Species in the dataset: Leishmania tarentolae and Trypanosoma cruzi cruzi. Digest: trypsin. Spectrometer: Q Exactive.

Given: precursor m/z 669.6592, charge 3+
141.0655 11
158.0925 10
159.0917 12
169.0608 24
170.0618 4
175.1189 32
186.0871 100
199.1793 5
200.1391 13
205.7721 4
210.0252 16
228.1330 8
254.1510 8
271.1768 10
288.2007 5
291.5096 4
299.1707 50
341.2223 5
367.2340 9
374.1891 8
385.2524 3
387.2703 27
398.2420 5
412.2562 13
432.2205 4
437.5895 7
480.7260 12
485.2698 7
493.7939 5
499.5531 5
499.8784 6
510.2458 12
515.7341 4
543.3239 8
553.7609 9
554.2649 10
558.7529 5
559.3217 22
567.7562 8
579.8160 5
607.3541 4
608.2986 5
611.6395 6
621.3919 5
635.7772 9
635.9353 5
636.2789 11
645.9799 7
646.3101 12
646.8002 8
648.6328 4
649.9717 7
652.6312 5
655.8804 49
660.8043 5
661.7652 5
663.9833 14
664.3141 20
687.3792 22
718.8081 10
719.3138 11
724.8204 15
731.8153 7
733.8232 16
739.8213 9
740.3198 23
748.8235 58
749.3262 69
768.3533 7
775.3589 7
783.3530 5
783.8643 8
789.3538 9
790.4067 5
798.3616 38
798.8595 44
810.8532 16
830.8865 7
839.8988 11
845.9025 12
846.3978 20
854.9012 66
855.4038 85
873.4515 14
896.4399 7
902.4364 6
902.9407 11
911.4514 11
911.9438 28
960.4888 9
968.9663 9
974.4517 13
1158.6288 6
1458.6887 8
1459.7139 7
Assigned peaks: a2+ (158.0925); imm. W (159.0917); b2-NH3+ (169.0608); y1+ (175.1189); b2+ (186.0871); int. NI-CO (200.1391); int. NI (228.1330); a3+ (271.1768); y2+ (288.2007); b3+ (299.1707); y3+ (387.2703); b4+ (412.2562); y4-NH3+ (485.2698); y5+ (559.3217); y11-NH3++ (608.2986); y17+++ (645.9799); y17+++ isotope (646.3101); precursor-NH3+++ (663.9833); precursor-NH3+++ isotope (664.3141); y6+ (687.3792); y13-H2O++ (739.8213); y13-NH3++ (740.3198); y13++ (748.8235); y13++ isotope (749.3262); b7+ (775.3589); y14-H2O++ (789.3538); y14++ (798.3616); y14++ isotope (798.8595); y15-H2O++ (845.9025); b8+ (846.3978); y15++ (854.9012); y15++ isotope (855.4038); y7+ (873.4515); y16-H2O++ (902.4364); y16-NH3++ (902.9407); y16++ (911.4514); y8+ (960.4888)
Hits:
1. ANILVPEANSSWQGDVIR + a calcium ion in place of two protons (+37.947 Da) (site open) - very likely, 90%